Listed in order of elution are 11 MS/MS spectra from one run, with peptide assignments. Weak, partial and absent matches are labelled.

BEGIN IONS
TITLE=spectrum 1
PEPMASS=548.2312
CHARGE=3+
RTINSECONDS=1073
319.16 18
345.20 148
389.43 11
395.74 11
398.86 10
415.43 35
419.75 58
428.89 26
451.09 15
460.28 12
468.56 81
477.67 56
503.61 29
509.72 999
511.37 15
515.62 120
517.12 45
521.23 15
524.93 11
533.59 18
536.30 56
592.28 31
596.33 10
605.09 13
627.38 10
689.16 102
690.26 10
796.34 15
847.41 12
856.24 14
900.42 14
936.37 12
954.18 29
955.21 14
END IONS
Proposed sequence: S[+79.9663]GSREQAGTPASDGSR (50%); alternatively SGS[+79.9663]REQAGTPASDGSR (45%)
Fragment assignments (best match): 345.20: y7^2+ | 415.43: y9-H2O^2+ | 428.89: b9-H3PO4^2+ | 515.62: prec-H3PO4^3+ | 517.12: b10-H2O^2+ | 592.28: y6 | 689.16: y7 | 690.26: y7 M+1 | 847.41: y9

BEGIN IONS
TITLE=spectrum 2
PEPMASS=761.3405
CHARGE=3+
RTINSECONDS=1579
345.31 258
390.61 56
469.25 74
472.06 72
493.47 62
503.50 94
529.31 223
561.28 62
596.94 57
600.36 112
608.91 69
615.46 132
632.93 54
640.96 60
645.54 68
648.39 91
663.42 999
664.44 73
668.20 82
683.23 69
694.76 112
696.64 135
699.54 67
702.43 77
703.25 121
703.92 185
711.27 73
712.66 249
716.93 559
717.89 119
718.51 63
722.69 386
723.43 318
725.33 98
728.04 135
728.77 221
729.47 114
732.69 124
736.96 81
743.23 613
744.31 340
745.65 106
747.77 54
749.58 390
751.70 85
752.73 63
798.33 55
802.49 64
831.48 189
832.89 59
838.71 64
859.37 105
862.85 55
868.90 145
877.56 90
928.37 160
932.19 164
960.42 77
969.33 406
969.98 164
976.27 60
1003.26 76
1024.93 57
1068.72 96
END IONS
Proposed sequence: SEKPAQSASS[+79.9663]PEATSGSAGPVEK (70%); alternatively SEKPAQSAS[+79.9663]SPEATSGSAGPVEK (20%); alternatively SEKPAQS[+79.9663]ASSPEATSGSAGPVEK (5%)
Fragment assignments (best match): 345.31: b3 | 529.31: y5 | 600.36: y6 | 615.46: y13^2+ | 711.27: b7-NH3 | 732.69: y22^3+ | 749.58: b16-H3PO4^2+ | 798.33: b16^2+ | 831.48: y9 | 877.56: b18^2+ | 969.33: y20^2+ | 1068.72: b22^2+

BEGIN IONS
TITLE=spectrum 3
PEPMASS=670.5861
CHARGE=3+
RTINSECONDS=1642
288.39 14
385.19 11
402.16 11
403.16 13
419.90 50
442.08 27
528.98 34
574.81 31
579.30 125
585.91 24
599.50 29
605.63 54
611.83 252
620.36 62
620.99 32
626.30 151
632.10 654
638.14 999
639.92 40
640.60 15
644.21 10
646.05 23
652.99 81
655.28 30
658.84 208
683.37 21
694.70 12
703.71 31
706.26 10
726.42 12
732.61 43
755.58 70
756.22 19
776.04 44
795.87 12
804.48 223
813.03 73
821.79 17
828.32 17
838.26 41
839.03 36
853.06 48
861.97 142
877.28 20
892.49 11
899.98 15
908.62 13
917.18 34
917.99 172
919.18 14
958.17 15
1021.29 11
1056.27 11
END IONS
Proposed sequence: GTEDGSGS[+79.9663]PHS[+79.9663]PPHLC[+57.0215]SK (70%); alternatively GTEDGSGS[+79.9663]PHSPPHLC[+57.0215]S[+79.9663]K (10%); alternatively GTEDGS[+79.9663]GSPHS[+79.9663]PPHLC[+57.0215]SK (5%); alternatively GTEDGSGSPHS[+79.9663]PPHLC[+57.0215]S[+79.9663]K (5%)
Fragment assignments (best match): 419.90: y7^2+ | 442.08: b5-H2O | 620.36: y10^2+ | 626.30: y5-H2O or b12-H2O^2+ | 638.14: prec-H3PO4^3+ | 683.37: y12-H3PO4^2+ | 732.61: y12^2+ | 755.58: y14-H3PO4^2+ | 776.04: y13^2+ | 804.48: y14^2+ | 813.03: y15-H3PO4^2+ | 838.26: y7 | 861.97: y15^2+ | 877.28: y16-H3PO4^2+

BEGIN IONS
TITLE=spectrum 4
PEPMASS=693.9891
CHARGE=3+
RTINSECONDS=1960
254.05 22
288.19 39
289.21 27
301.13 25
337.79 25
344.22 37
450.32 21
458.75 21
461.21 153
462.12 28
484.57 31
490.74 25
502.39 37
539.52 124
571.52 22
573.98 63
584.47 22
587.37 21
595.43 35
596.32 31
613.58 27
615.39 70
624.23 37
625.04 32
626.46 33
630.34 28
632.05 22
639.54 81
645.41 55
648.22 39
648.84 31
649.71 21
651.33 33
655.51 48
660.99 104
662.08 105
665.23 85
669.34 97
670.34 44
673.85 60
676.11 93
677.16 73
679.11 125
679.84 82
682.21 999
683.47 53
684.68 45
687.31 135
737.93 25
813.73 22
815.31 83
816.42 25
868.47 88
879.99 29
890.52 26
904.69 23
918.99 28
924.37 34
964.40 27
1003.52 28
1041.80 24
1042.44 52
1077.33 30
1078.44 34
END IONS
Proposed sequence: RPS[+79.9663]VTQGTGLSTQPEC[+57.0215]GPK (45%); alternatively RPSVT[+79.9663]QGTGLSTQPEC[+57.0215]GPK (30%); alternatively RPSVTQGT[+79.9663]GLSTQPEC[+57.0215]GPK (25%)
Fragment assignments (best match): 254.05: b2 | 301.13: y3 | 461.21: y4 | 462.12: y4 M+1 | 539.52: b10^2+ | 584.47: b12-H3PO4^2+ | 587.37: y11^2+ | 651.33: b6-H3PO4 | 669.34: y6-H2O | 687.31: y6 | 815.31: y7 | 816.42: y7 M+1 | 964.40: b9 | 1003.52: y9

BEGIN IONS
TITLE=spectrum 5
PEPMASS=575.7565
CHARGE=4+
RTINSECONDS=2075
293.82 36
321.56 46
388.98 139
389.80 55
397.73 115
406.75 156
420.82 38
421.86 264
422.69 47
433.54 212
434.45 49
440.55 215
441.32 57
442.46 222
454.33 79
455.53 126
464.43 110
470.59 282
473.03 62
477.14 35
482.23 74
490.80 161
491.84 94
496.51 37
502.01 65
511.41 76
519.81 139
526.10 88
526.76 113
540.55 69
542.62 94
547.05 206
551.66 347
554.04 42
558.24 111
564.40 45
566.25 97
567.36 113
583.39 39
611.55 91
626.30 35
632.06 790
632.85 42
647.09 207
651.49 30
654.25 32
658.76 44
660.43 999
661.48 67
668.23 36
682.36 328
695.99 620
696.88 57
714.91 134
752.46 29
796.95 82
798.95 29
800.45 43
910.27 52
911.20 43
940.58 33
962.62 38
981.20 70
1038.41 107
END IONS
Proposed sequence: S[+79.9663]AASREDLAGPDIGAS[+79.9663]PQGGRK (50%); alternatively SAAS[+79.9663]REDLAGPDIGAS[+79.9663]PQGGRK (50%)
Fragment assignments (best match): 406.75: b8-H3PO4^2+ | 421.86: y12^3+ | 440.55: y13^3+ or y8^2+ | 442.46: b9-H3PO4^2+ | 464.43: y14^3+ | 470.59: b10-H3PO4^2+ | 526.10: y10^2+ | 551.66: prec-H3PO4^4+ | 611.55: y13-H3PO4^2+ | 632.06: y12^2+ | 647.09: y14-H3PO4^2+ | 660.43: y13^2+ | 682.36: b13^2+ or b6 | 695.99: y14^2+ | 752.46: y15^2+ | 910.27: b8 | 940.58: b10-H3PO4 | 1038.41: b10

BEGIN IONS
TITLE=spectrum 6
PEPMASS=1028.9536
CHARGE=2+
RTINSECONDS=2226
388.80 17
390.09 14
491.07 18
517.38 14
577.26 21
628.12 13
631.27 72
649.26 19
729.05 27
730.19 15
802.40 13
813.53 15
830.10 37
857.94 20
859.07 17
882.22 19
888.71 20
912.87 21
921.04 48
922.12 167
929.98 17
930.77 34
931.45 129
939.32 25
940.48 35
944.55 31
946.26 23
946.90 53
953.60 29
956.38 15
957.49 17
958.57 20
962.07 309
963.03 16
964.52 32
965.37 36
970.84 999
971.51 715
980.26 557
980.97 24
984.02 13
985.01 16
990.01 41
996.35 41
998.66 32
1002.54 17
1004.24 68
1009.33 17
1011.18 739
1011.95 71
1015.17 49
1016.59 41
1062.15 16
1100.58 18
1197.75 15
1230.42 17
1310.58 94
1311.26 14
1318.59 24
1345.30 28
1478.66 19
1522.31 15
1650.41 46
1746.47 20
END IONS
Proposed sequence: EGNHAAS[+79.9663]PLSLSS[+79.9663]EKIEK (65%); alternatively EGNHAAS[+79.9663]PLSLS[+79.9663]SEKIEK (30%)
Fragment assignments (best match): 517.38: y4 | 649.26: b7-H3PO4 | 729.05: b7-H2O | 802.40: y7-H3PO4 | 830.10: y15-H3PO4^2+ | 939.32: b9-H2O | 940.48: b9-NH3 | 946.26: b10-H3PO4 | 964.52: y17^2+ | 980.26: prec-H3PO4^2+ | 996.35: y8-NH3 | 1002.54: y9-H3PO4 | 1310.58: y11

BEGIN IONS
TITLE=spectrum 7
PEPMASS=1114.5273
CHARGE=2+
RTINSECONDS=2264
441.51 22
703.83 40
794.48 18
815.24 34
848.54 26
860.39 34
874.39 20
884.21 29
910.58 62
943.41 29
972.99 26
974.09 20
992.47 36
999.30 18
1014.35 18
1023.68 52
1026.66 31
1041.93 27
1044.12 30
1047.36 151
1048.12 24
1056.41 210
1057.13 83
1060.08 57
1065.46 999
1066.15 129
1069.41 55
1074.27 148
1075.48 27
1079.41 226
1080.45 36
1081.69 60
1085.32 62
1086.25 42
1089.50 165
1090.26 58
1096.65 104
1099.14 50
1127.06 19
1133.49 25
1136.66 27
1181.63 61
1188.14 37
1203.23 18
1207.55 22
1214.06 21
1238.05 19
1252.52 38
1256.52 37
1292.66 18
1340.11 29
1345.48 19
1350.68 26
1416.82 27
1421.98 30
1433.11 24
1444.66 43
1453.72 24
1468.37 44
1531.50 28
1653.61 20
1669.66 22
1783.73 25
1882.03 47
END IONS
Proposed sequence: S[+79.9663]KSNSLSEQLTVNSNPDTVK (40%); alternatively SKSNS[+79.9663]LSEQLTVNSNPDTVK (25%); alternatively SKS[+79.9663]NSLSEQLTVNSNPDTVK (20%); alternatively SKSNSLS[+79.9663]EQLTVNSNPDTVK (10%)
Fragment assignments (best match): 815.24: b8-H3PO4 | 874.39: y8 | 943.41: b9-H3PO4 | 1056.41: b10-H3PO4 or y10-H2O | 1065.46: prec-H3PO4^2+ | 1074.27: y10 | 1256.52: b12-H3PO4 | 1444.66: y13 | 1468.37: b13 | 1531.50: y14 | 1669.66: b15 | 1783.73: b17-H3PO4

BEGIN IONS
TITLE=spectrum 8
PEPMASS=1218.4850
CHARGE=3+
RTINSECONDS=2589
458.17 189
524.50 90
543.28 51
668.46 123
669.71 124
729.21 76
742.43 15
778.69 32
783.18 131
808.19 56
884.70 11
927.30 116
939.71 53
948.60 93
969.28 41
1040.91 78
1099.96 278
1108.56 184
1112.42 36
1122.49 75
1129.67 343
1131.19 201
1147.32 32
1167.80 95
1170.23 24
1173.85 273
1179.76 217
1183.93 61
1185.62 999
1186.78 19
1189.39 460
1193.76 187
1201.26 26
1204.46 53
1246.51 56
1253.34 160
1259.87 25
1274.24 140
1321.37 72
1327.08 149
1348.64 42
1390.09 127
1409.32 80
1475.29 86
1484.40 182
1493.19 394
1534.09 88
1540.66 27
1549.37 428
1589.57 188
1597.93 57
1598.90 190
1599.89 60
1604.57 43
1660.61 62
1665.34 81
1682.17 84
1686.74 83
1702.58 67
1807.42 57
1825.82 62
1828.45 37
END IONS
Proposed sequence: EAALEDRES[+79.9663]EEVS[+79.9663]DSELEQTDSC[+57.0215]TDPLPEGR (30%); alternatively EAALEDRESEEVS[+79.9663]DS[+79.9663]ELEQTDSC[+57.0215]TDPLPEGR (30%); alternatively EAALEDRES[+79.9663]EEVSDS[+79.9663]ELEQTDSC[+57.0215]TDPLPEGR (30%); alternatively none of these (10%)
Fragment assignments (best match): 458.17: y4 | 668.46: y6 | 783.18: y7 | 1040.91: b18-H3PO4^2+ | 1108.56: y19^2+ | 1112.42: b10-H3PO4 | 1131.19: y10 | 1173.85: y21-H3PO4^2+ | 1185.62: prec-H3PO4^3+ | 1204.46: b20^2+ | 1246.51: y11 | 1253.34: b21-NH3^2+ or b21-H2O^2+ | 1475.29: y13 | 1484.40: b25-H2O^2+ | 1493.19: b26-H3PO4^2+ or b25^2+ | 1549.37: b27-H3PO4^2+ | 1589.57: b27-H2O^2+ | 1597.93: b28-H3PO4^2+ | 1598.90: b27^2+ | 1604.57: y14 | 1807.42: b15

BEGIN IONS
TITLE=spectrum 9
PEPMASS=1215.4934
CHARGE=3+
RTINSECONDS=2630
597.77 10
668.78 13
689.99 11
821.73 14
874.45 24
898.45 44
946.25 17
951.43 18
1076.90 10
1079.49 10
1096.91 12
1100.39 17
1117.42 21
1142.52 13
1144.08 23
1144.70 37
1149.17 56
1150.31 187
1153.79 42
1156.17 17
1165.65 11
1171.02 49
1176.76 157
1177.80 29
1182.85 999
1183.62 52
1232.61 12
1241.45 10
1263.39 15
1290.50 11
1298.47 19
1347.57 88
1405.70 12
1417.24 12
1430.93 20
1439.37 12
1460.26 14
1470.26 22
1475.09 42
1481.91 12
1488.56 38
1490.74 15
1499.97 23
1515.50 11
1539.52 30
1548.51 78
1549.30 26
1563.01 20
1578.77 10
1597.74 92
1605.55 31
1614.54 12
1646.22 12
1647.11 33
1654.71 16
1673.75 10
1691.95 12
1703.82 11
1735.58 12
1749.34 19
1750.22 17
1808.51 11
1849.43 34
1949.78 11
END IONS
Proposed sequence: THIVFAS[+79.9663]DNES[+79.9663]ETEETSTQEQSC[+57.0215]PEKELMK (80%); alternatively THIVFAS[+79.9663]DNESET[+79.9663]EETSTQEQSC[+57.0215]PEKELMK (10%)
Fragment assignments (best match): 874.45: y7 | 898.45: y15^2+ | 1176.76: y20-H3PO4^2+ or b10-H2O | 1182.85: prec-H3PO4^3+ | 1347.57: y22^2+ | 1475.09: y25-H3PO4^2+ | 1548.51: y26-H3PO4^2+ | 1563.01: b26^2+ | 1597.74: y26^2+ | 1647.11: y27^2+ | 1849.43: b15

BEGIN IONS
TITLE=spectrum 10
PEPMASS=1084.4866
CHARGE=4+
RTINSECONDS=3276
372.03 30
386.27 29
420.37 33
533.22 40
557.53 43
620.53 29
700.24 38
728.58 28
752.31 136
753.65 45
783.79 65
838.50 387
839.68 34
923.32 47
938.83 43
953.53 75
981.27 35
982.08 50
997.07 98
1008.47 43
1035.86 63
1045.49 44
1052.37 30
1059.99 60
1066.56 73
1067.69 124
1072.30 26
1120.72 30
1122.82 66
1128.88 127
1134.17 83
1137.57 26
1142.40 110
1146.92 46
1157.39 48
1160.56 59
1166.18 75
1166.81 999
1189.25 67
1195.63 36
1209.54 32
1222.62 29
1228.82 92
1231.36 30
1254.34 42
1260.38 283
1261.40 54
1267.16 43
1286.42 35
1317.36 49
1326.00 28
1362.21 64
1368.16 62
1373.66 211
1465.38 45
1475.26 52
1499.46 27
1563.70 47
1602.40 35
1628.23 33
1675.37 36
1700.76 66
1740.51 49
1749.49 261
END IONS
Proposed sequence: [-17.0265]-QHHAPVVPPS[+79.9663]GPALSSDSDKEGEDEGT[+79.9663]EEEELPALPILSK (15%); alternatively [-17.0265]-QHHAPVVPPS[+79.9663]GPALSS[+79.9663]DSDKEGEDEGTEEEELPALPILSK (10%); alternatively [-17.0265]-QHHAPVVPPS[+79.9663]GPALSSDS[+79.9663]DKEGEDEGTEEEELPALPILSK (10%); alternatively [-17.0265]-QHHAPVVPPS[+79.9663]GPALS[+79.9663]SDSDKEGEDEGTEEEELPALPILSK (10%); alternatively none of these (55%)
Fragment assignments (best match): 386.27: b3 | 752.31: b7 | 838.50: y8 | 839.68: y8 M+1 | 1128.88: b22^2+ or b31^3+ | 1134.17: b32-H3PO4^3+ | 1142.40: a11 | 1166.81: b32^3+ | 1260.38: b35^3+ | 1563.70: b29^2+ | 1628.23: b30^2+ | 1749.49: b32^2+

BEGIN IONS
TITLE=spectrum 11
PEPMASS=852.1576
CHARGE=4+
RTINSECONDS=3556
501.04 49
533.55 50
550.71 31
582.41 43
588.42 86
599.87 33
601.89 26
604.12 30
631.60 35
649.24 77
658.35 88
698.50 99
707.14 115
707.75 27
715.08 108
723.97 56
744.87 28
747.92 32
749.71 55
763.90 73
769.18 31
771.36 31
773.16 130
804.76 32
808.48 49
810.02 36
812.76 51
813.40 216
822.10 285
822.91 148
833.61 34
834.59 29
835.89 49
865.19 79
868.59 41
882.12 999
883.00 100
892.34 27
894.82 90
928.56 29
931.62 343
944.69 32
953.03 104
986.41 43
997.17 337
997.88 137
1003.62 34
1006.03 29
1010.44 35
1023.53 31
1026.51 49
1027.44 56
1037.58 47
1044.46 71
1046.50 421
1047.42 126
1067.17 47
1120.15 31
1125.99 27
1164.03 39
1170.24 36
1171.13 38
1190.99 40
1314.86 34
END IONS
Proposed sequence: AHSSSS[+79.9663]LDSQSFVMVPPTDEVAQNLHTLISK (20%); alternatively AHSSS[+79.9663]SLDSQSFVMVPPTDEVAQNLHTLISK (20%); alternatively AHSS[+79.9663]SSLDSQSFVMVPPTDEVAQNLHTLISK (20%); alternatively AHS[+79.9663]SSSLDSQSFVMVPPTDEVAQNLHTLISK (20%); alternatively none of these (20%)
Fragment assignments (best match): 588.42: y16^3+ | 698.50: y6 | 707.14: b13^2+ | 723.97: b14-H3PO4^2+ | 773.16: b14^2+ or b15-H3PO4^2+ | 822.10: b16-H3PO4^2+ or b15^2+ | 833.61: y15^2+ | 865.19: b8 | 882.12: y16^2+ | 931.62: y17^2+ | 997.17: y18^2+ | 1027.44: b19^2+ | 1046.50: y19^2+ | 1120.15: y20^2+

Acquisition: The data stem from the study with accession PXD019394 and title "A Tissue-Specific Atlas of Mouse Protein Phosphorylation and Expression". The sample material stems from Mus musculus. Recorded for this sample: run type: fraction series; material: testis; extract: phosphopeptides, SCX-IMAC enrichment; fraction: 9. The peptides come from proteins digested with trypsin. Instrument: LTQ Orbitrap (fragmentation by CID). Expect fragment mass errors of up to 0.5 m/z.